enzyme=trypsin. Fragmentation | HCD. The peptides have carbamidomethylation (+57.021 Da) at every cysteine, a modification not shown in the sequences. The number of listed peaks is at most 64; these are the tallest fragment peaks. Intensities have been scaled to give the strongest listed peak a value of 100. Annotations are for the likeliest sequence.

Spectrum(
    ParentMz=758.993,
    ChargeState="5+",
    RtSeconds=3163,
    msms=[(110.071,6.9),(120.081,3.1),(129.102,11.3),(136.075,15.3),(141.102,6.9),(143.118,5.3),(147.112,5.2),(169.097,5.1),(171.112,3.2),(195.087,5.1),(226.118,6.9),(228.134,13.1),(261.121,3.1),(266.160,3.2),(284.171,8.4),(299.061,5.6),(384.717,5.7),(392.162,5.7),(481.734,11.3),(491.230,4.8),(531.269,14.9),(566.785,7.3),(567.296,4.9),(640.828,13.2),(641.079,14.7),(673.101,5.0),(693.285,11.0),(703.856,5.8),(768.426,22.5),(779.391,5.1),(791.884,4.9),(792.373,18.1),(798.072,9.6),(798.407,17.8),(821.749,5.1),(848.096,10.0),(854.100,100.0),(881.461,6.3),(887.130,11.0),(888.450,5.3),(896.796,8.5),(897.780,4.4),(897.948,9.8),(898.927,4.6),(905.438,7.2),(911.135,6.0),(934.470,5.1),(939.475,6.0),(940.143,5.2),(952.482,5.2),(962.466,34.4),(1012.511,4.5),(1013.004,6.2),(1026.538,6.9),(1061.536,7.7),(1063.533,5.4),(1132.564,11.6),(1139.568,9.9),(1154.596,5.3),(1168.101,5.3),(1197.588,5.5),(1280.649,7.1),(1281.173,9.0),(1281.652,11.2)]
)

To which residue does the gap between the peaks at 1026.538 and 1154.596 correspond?
Gap: 128.058 | Match: glutamine (Q) | Residue mass: 128.059

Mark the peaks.
854.10 y23³⁺ | 962.47 b9 | 798.41 y21³⁺ 13C | 136.08 immonium Y | 228.13 internal GVA | 1132.56 b11 | 129.10 y1-H2O | 887.13 y24³⁺ | 693.29 b6 | 798.07 y21³⁺ | 284.17 y2 | 1061.54 b10 | 905.44 b8 | 1280.65 y23²⁺ | 1026.54 y8 | 141.10 internal PA-CO | 226.12 internal PAG | 110.07 immonium H | 1013.00 y17²⁺ 13C | 392.16 b3 | 143.12 internal LG-CO | 1154.60 y9 | 1168.10 y20²⁺ | 147.11 y1 | 169.10 internal PA | 195.09 internal GH | 934.47 a9 | 821.75 y22³⁺ | 791.88 y13²⁺ | 491.23 b4 | 1012.51 y17²⁺ | 266.16 y2-H2O | 171.11 internal LG | 261.12 b2

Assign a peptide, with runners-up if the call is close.
PYMVSDVLGVAVPAGPLTTKPDYAGHQLQQIMEHK
Confidence: 0.99

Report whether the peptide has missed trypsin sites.
Missed cleavages: none.

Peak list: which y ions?
y1, y2, y8, y9, y13, y17, y20, y21, y22, y23 and y24.

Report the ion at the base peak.
m/z: 854.100 | Ion: y23³⁺ | Description: the last 23 residues (PAGPLTTKPDYAGHQLQQIMEHK), charge 3+